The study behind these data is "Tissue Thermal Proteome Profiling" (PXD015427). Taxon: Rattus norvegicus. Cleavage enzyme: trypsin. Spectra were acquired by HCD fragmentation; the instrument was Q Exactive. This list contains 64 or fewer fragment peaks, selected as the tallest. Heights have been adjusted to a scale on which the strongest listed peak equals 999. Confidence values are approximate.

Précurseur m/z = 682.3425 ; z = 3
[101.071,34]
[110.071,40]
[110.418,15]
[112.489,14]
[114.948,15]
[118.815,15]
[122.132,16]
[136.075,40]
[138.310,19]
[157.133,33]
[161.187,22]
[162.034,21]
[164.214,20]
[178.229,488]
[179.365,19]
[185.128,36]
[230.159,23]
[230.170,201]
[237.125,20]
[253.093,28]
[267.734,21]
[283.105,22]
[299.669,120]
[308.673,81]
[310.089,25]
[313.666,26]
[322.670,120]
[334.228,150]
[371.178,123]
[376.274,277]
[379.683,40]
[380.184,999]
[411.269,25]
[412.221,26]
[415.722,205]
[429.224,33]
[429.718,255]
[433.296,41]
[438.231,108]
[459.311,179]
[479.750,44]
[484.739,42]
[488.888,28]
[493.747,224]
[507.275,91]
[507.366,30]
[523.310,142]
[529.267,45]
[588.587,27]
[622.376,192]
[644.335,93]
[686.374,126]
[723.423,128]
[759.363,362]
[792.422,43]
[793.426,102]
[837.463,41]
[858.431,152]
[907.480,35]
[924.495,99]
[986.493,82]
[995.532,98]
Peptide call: [TMT6plex]-SW[Trp->Kynurenin]HDVQASNTYM[Oxidation]K[TMT6plex]
Assignment confidence: very likely, 90%
Chemical formula: C83[13C]8H139N21[15N]2O28S; Calculated monoisotopic mass: 2044.0090 Da; Error: -1.6 ppm; Backbone bonds with an ion: 9 of 12; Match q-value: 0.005; Protein: TPD52 like 3 (Tpd52l3, A0A0G2QC54); Residues: 133-145; Stretches of unproven order: S1-W2, S8-T10
Identified fragments: 101.071 (Imm-Q), 110.071 (Imm-H), 136.075 (Imm-Y), 230.170 (intact tag), 253.093 (internal HD), 313.666 (b3-H2O++), 322.670 (b3++), 371.178 (b4-H2O++), 376.274 (y1), 380.184 (b4++), 429.718 (b5++), 459.311 (y2-CH4SO), 484.739 (b6-H2O++), 493.747 (b6++), 507.275 (b2), 523.310 (y2), 529.267 (b7++), 622.376 (y3-CH4SO), 644.335 (b3), 686.374 (y3), 723.423 (y4-CH4SO), 759.363 (b4), 837.463 (y5-CH4SO), 858.431 (b5), 924.495 (y6-CH4SO), 986.493 (b6), 995.532 (y7-CH4SO)